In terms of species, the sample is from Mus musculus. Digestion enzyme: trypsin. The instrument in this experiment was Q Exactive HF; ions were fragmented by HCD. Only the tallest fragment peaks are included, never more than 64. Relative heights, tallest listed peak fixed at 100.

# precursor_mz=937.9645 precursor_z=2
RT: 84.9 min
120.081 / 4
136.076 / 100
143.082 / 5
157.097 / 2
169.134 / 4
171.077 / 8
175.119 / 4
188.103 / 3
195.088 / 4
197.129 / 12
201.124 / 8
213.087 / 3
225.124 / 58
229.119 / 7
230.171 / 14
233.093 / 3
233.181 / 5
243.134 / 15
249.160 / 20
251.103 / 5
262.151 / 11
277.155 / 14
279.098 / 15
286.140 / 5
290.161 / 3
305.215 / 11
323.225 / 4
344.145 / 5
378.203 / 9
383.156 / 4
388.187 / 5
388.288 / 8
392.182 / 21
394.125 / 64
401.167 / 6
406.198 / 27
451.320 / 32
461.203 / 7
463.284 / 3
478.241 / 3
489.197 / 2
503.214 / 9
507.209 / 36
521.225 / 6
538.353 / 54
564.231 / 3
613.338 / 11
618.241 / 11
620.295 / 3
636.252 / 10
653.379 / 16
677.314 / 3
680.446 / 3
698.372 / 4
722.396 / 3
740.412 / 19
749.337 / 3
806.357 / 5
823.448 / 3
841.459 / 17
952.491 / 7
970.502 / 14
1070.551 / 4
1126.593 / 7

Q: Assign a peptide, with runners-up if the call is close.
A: [Acetyl]-SLYDDLGVETSDSK[TMTpro] (0.99)

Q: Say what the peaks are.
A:
  136.076 imm Y
  157.097 int. GV
  201.124 int. DL-CO
  225.124 b2-H2O
  229.119 int. DL
  243.134 b2
  249.160 int. LY-CO
  251.103 int. YD-CO
  277.155 int. LY
  279.098 int. YD
  286.140 int. DLG
  305.215 tag ion
  344.145 int. DDL
  378.203 a3
  388.187 b3-H2O
  392.182 int. LYD
  394.125 int. YDD
  401.167 int. DDLG
  406.198 b3
  451.320 y1
  503.214 b4-H2O
  507.209 int. LYDD
  521.225 b4
  538.353 y2
  618.241 b5-H2O
  636.252 b5
  653.379 y3
  722.396 y4-H2O
  740.412 y4
  749.337 b6
  806.357 b7
  823.448 y5-H2O
  841.459 y5
  952.491 y6-H2O
  970.502 y6
  1126.593 y8

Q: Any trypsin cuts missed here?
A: None present.

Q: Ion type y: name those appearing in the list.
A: y1, y2, y3, y4, y5, y6 and y8.

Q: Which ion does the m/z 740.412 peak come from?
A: Peak m/z 740.412 -> y4: the last 4 residues (SDSK), charge 1+.